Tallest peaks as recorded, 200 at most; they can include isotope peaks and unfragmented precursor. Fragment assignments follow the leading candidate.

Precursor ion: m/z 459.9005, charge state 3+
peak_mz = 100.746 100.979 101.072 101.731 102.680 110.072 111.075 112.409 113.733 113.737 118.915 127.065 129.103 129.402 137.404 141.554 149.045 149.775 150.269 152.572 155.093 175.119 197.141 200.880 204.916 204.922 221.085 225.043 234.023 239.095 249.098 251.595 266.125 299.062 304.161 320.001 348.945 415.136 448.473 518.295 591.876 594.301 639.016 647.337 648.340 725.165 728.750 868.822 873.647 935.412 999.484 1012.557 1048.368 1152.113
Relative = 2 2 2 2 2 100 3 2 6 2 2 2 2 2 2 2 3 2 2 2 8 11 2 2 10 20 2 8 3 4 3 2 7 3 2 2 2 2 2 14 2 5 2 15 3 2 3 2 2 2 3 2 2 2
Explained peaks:
m/z 175.119: y1+
m/z 304.161: y2+
m/z 518.295: y4+
m/z 647.337: y5+
m/z 999.484: y9+
m/z 266.125: b2+
m/z 594.301: b6+
m/z 249.098: b2-NH3+
m/z 101.072: imm. Q
m/z 110.072: imm. H
m/z 111.075: imm. H 13C
m/z 648.340: y5+ 13C
Candidate: HQLSGAHETIER
Confidence: 99%
Modifications: none
Elemental formula: C57H92N20O20
Calculated mass: 1376.6797 Da
Mass error: -0.0 ppm
Matched intensity: 56%
Backbone bonds with an ion: 7 of 11
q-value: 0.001
Neutral mass: 1376.680 Da
Stretches of unproven order: H1-Q2, S4-A6, T9-I10

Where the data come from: Digestion: trypsin. The instrument used was Q Exactive.